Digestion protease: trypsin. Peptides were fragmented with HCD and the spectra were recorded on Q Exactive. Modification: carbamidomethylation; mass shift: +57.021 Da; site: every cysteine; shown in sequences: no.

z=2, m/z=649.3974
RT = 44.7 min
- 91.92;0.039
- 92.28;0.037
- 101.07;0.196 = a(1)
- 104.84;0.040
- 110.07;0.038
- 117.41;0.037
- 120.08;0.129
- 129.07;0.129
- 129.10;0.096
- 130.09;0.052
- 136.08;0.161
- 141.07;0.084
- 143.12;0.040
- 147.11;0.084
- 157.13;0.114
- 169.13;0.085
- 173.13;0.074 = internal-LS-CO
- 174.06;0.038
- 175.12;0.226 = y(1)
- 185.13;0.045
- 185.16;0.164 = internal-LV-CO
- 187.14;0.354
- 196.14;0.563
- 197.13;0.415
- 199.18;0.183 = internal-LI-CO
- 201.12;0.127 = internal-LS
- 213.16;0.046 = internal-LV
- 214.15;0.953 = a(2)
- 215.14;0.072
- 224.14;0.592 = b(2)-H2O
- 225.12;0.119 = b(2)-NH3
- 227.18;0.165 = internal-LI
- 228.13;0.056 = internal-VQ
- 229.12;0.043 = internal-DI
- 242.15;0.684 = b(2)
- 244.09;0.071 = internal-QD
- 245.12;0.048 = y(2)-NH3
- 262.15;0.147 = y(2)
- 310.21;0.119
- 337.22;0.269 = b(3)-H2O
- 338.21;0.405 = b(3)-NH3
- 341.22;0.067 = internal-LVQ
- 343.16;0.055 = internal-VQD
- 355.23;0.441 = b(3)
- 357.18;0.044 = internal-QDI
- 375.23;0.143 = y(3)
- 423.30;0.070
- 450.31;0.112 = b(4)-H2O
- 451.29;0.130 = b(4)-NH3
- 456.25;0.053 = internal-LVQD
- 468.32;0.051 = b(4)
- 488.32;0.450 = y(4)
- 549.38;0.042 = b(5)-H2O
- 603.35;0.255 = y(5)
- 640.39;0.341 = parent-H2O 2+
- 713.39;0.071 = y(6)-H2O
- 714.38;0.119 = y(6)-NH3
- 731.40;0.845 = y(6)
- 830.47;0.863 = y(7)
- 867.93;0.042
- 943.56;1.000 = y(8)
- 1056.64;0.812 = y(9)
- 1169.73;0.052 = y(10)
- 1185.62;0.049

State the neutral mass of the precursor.
(m/z − 1.00728) × 2 = 1296.780 Da.

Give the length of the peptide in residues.
Number of residues: 11.

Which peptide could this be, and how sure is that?
  QLILVQDILSR, probability 0.99

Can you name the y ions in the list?
y1, y2, y3, y4, y5, y6, y7, y8, y9 and y10.

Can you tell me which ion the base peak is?
Identity of m/z 943.56: y(8) - the last 8 residues (LVQDILSR), charge 1+.

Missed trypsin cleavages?
None present.

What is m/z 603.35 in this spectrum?
The m/z 603.35 peak is y(5), meaning the last 5 residues (DILSR), charge 1+.